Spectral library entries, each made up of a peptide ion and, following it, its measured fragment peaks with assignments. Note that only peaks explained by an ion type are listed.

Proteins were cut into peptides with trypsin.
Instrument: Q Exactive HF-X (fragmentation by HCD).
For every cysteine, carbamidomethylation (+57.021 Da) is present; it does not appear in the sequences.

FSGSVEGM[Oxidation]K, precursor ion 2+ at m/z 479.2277
- Peak: 120.083, Intensity: 100 immonium F
- Peak: 129.104, Intensity: 29 y1-H2O
- Peak: 130.088, Intensity: 3 y1-NH3
- Peak: 147.115, Intensity: 4 y1
- Peak: 207.116, Intensity: 41 a2
- Peak: 235.111, Intensity: 15 b2
- Peak: 274.122, Intensity: 3 b3-H2O
- Peak: 294.153, Intensity: 5 y2
- Peak: 351.175, Intensity: 10 y3
- Peak: 579.287, Intensity: 3 y5
- Peak: 602.323, Intensity: 4 y6-CH4SO
- Peak: 659.344, Intensity: 22 y7-CH4SO
- Peak: 666.320, Intensity: 5 y6
- Peak: 723.345, Intensity: 27 y7
- Peak: 792.363, Intensity: 3 y8-H2O
- Peak: 810.373, Intensity: 21 y8
Probability: 0.99

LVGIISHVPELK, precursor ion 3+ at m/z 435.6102
- Peak: 110.073, Intensity: 4 immonium H
- Peak: 129.104, Intensity: 20 y1-H2O
- Peak: 130.088, Intensity: 10 y1-NH3
- Peak: 147.115, Intensity: 23 y1
- Peak: 185.168, Intensity: 100 a2
- Peak: 213.163, Intensity: 29 b2
- Peak: 242.189, Intensity: 4 a3
- Peak: 260.201, Intensity: 30 y2
- Peak: 270.185, Intensity: 6 b3
- Peak: 284.200, Intensity: 4 int GII
- Peak: 324.172, Intensity: 6 int SHV
- Peak: 338.188, Intensity: 4 int ISH
- Peak: 340.192, Intensity: 4 int PEL
- Peak: 361.718, Intensity: 7 y6++
- Peak: 371.234, Intensity: 4 y3-H2O
- Peak: 396.230, Intensity: 4 y7-H2O++
- Peak: 405.235, Intensity: 12 y7++
- Peak: 437.257, Intensity: 5 int ISHV
- Peak: 461.778, Intensity: 15 y8++
- Peak: 486.299, Intensity: 43 y4
- Peak: 518.320, Intensity: 3 y9++
- Peak: 546.832, Intensity: 30 y10++
- Peak: 585.368, Intensity: 11 y5
- Peak: 596.367, Intensity: 7 y11++
- Peak: 705.404, Intensity: 10 y6-NH3
- Peak: 722.429, Intensity: 9 y6
- Peak: 809.463, Intensity: 21 y7
- Peak: 922.550, Intensity: 9 y8
Probability: 0.99

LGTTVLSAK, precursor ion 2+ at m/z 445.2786
- Peak: 129.104, Intensity: 91 y1-H2O
- Peak: 130.088, Intensity: 47 y1-NH3
- Peak: 143.120, Intensity: 35 a2
- Peak: 147.115, Intensity: 64 y1
- Peak: 171.115, Intensity: 100 b2
- Peak: 200.142, Intensity: 10 y2-H2O
- Peak: 201.124, Intensity: 9 y2-NH3
- Peak: 218.154, Intensity: 8 y2
- Peak: 272.164, Intensity: 15 b3
- Peak: 305.186, Intensity: 27 y3
- Peak: 371.236, Intensity: 12 int VLSA
- Peak: 379.729, Intensity: 36 y8-H2O++
- Peak: 418.272, Intensity: 28 y4
- Peak: 436.276, Intensity: 16 parent-H2O++
- Peak: 517.341, Intensity: 27 y5
- Peak: 618.391, Intensity: 31 y6
- Peak: 719.439, Intensity: 24 y7
- Peak: 758.451, Intensity: 32 y8-H2O
- Peak: 776.463, Intensity: 59 y8
Probability: 0.99

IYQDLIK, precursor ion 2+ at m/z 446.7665
- Peak: 101.073, Intensity: 12 immonium Q
- Peak: 129.104, Intensity: 36 y1-H2O
- Peak: 130.088, Intensity: 21 y1-NH3
- Peak: 136.078, Intensity: 100 immonium Y
- Peak: 147.115, Intensity: 44 y1
- Peak: 249.163, Intensity: 70 a2
- Peak: 260.201, Intensity: 19 y2
- Peak: 277.159, Intensity: 10 b2
- Peak: 342.208, Intensity: 5 int DLI
- Peak: 357.182, Intensity: 27 int QDL
- Peak: 373.285, Intensity: 14 y3
- Peak: 407.162, Intensity: 24 int YQD
- Peak: 470.265, Intensity: 8 int QDLI
- Peak: 488.315, Intensity: 15 y4
- Peak: 492.253, Intensity: 8 a4
- Peak: 520.246, Intensity: 22 b4
- Peak: 598.364, Intensity: 14 y5-H2O
- Peak: 616.376, Intensity: 54 y5
- Peak: 762.414, Intensity: 7 y6-NH3
- Peak: 779.445, Intensity: 95 y6
Probability: 0.99

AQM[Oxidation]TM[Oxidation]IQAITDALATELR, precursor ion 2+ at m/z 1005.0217
- Peak: 175.122, Intensity: 17 y1
- Peak: 183.079, Intensity: 7 b2-NH3
- Peak: 200.106, Intensity: 35 b2
- Peak: 221.099, Intensity: 3 int M[Oxidation]T-CO
- Peak: 231.083, Intensity: 6 int M[Oxidation]T-H2O
- Peak: 249.094, Intensity: 18 int M[Oxidation]T
- Peak: 283.143, Intensity: 5 b3-CH4SO
- Peak: 288.207, Intensity: 23 y2
- Peak: 330.117, Intensity: 3 b3-NH3
- Peak: 347.143, Intensity: 32 b3
- Peak: 389.191, Intensity: 4 int M[Oxidation]IQ
- Peak: 396.133, Intensity: 13 int M[Oxidation]TM[Oxidation]
- Peak: 417.252, Intensity: 20 y3
- Peak: 430.182, Intensity: 11 b4-H2O
- Peak: 448.192, Intensity: 17 b4
- Peak: 460.227, Intensity: 3 int M[Oxidation]IQA
- Peak: 490.239, Intensity: 3 int TM[Oxidation]IQ
- Peak: 509.218, Intensity: 9 int M[Oxidation]TM[Oxidation]I
- Peak: 518.301, Intensity: 32 y4
- Peak: 531.231, Intensity: 6 b5-CH4SO
- Peak: 577.219, Intensity: 19 b5-H2O
- Peak: 589.339, Intensity: 53 y5
- Peak: 595.230, Intensity: 27 b5
- Peak: 644.316, Intensity: 15 b6-CH4SO
- Peak: 680.323, Intensity: 9 a6
- Peak: 690.302, Intensity: 15 b6-H2O
- Peak: 691.294, Intensity: 8 b6-NH3
- Peak: 702.423, Intensity: 19 y6
- Peak: 708.312, Intensity: 24 b6
- Peak: 772.376, Intensity: 7 b7-CH4SO
- Peak: 773.466, Intensity: 33 y7
- Peak: 818.363, Intensity: 4 b7-H2O
- Peak: 836.372, Intensity: 11 b7
- Peak: 843.414, Intensity: 10 b8-CH4SO
- Peak: 888.491, Intensity: 26 y8
- Peak: 896.459, Intensity: 3 y16-H2O++
- Peak: 907.412, Intensity: 16 b8
- Peak: 956.503, Intensity: 6 b9-CH4SO
- Peak: 971.523, Intensity: 3 y9-H2O
- Peak: 973.025, Intensity: 12 parent-CH4SO++
- Peak: 973.520, Intensity: 16 parent-CH4SO++ isotope
- Peak: 989.540, Intensity: 100 y9
- Peak: 1020.494, Intensity: 11 b9
- Peak: 1102.626, Intensity: 58 y10
- Peak: 1173.663, Intensity: 73 y11
- Peak: 1283.707, Intensity: 7 y12-H2O
- Peak: 1284.702, Intensity: 20 y12-NH3
- Peak: 1301.725, Intensity: 82 y12
- Peak: 1414.813, Intensity: 38 y13
- Peak: 1497.844, Intensity: 7 y14-CH4SO
- Peak: 1561.838, Intensity: 10 y14
- Peak: 1598.901, Intensity: 8 y15-CH4SO
- Peak: 1662.900, Intensity: 12 y15
Probability: 0.99